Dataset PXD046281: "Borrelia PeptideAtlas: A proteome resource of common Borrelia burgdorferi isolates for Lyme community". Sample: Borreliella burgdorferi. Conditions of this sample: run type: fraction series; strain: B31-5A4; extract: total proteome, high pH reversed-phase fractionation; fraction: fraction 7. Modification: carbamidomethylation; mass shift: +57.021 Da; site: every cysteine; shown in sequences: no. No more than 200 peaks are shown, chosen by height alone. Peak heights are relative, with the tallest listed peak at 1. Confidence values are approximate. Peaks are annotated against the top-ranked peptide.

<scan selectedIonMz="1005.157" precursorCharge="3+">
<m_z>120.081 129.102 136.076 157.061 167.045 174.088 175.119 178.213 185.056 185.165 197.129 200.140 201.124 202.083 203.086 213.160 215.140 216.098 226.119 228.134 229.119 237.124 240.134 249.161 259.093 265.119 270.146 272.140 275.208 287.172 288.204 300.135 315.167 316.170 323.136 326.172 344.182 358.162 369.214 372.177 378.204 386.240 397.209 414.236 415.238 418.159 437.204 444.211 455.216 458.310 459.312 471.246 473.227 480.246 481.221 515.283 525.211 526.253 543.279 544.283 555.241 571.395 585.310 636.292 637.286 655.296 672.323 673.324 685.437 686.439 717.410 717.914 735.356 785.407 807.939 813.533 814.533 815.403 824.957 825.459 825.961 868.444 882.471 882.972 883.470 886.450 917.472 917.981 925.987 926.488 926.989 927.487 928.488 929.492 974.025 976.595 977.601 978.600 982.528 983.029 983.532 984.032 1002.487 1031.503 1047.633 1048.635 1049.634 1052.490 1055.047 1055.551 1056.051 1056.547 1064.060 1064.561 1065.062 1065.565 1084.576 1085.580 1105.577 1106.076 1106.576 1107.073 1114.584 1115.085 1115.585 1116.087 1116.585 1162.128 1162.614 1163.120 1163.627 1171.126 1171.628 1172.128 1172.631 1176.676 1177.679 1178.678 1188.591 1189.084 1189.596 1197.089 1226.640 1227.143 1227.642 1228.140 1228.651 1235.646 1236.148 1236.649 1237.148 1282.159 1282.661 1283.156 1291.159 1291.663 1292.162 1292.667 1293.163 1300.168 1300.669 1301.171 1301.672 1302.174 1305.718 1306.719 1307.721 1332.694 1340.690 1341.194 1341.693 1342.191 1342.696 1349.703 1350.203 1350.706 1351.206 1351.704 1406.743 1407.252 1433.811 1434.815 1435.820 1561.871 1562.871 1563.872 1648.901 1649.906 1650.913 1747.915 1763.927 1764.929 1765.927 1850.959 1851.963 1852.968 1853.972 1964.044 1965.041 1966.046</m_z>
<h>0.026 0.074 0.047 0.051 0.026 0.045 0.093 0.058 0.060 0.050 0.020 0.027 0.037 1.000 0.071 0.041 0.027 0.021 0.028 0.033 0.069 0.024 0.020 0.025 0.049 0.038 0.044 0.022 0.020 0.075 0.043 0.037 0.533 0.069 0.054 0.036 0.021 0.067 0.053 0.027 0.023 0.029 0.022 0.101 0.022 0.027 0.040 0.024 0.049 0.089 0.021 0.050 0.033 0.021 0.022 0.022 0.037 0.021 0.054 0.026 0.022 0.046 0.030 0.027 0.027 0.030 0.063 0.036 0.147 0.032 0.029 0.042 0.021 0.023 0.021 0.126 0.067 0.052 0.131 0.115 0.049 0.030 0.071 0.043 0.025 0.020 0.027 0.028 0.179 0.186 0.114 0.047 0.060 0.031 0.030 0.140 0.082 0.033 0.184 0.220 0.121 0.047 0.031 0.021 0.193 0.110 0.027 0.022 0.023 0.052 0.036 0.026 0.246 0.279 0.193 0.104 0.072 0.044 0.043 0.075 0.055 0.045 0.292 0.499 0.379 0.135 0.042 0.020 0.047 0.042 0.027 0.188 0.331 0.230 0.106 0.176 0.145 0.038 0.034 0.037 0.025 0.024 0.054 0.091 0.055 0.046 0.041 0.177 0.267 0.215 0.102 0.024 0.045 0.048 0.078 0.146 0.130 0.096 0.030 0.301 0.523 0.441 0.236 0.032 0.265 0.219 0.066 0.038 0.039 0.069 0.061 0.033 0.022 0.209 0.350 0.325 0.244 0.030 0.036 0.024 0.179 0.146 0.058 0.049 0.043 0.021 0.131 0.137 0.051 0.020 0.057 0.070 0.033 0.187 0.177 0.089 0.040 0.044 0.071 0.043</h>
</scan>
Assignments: y1 +R 175.119, y2 +L 288.204, y4 +GI 458.310, y5 +L 571.395, y6 +N 685.437, y7 +K 813.533, y8 +Y 976.595, y9 +A 1047.633, y10 +E 1176.676, y11 +E 1305.718, y12 +K 1433.811, y12^2 717.410, y13 +Q 1561.871, y14 +S 1648.901, y14^2 824.957, y15 +D 1763.927, y15^2 882.471, y16 +S 1850.959, y16^2 925.987, y17 +L 1964.044, y17^2 982.528, y16-17^2 917.472, internal-VEE 358.162, internal-EEL 372.177, internal-SDSQ 418.159, internal-VEEL 471.246, immonium Y 136.076, y4 isotope 459.312, y6 isotope 686.439, y12^2 isotope 717.914, y7 isotope 814.533, y14^2 isotope 825.459, y14^2 2nd isotope 825.961, y15^2 isotope 882.972, y15^2 2nd isotope 883.470, y16-17^2 isotope 917.981, y16^2 isotope 926.488, y16^2 2nd isotope 926.989, y16^2 3rd isotope 927.487, y8 isotope 977.601, y8 2nd isotope 978.600, y17^2 isotope 983.029, y17^2 2nd isotope 983.532, y17^2 3rd isotope 984.032, y9 isotope 1048.635, y9 2nd isotope 1049.634, y10 isotope 1177.679, y10 2nd isotope 1178.678, y11 isotope 1306.719, y11 2nd isotope 1307.721, y12 isotope 1434.815, y12 2nd isotope 1435.820, y13 isotope 1562.871, y13 2nd isotope 1563.872, y14 isotope 1649.906, y14 2nd isotope 1650.913, y15 isotope 1764.929, y15 2nd isotope 1765.927, y16 isotope 1851.963, y16 2nd isotope 1852.968, y16 3rd isotope 1853.972, y17 isotope 1965.041, y17 2nd isotope 1966.046
Match: (ac)-IVEELT(ph)Y(ph)LSDSQKEEAYKNLGILR
Confidence: probable, 90%
Monoisotopic mass: 3012.4134 Da
Observed mass: 3012.449 Da
Order not shown by the fragments: I1-Y7, G21-I22